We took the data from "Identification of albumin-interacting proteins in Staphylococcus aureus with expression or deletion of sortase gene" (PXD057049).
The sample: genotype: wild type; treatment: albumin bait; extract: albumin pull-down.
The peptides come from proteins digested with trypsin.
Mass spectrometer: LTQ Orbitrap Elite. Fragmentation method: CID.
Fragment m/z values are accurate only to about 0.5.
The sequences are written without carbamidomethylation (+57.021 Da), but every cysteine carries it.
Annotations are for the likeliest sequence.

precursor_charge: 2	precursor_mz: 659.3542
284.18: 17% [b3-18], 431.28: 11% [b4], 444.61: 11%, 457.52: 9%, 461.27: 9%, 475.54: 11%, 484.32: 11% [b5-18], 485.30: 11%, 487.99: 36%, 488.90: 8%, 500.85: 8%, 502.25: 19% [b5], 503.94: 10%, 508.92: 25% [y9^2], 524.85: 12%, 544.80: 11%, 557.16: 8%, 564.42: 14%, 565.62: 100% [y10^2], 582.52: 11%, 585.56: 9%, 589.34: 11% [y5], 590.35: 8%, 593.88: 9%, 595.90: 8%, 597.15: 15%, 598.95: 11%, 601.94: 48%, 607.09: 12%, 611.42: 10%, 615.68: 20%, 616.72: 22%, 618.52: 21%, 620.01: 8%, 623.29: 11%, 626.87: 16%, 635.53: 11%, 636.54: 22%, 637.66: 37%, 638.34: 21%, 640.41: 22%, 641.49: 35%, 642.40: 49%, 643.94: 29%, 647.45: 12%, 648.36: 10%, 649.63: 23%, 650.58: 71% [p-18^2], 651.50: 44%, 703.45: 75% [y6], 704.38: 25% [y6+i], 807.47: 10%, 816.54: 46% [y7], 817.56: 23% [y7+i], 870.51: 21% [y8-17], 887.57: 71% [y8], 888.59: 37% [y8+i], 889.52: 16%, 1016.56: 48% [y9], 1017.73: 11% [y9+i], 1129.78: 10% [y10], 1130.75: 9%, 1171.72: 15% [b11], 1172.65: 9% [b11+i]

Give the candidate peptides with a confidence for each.
STIEAINNAKEK - 99%

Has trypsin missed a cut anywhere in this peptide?
Count: 1. Location: after K10.

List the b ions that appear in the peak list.
b4, b5 and b11.

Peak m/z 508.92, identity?
Assignment for m/z 508.92: y9^2, i.e. the last 9 residues (EAINNAKEK), charge 2+.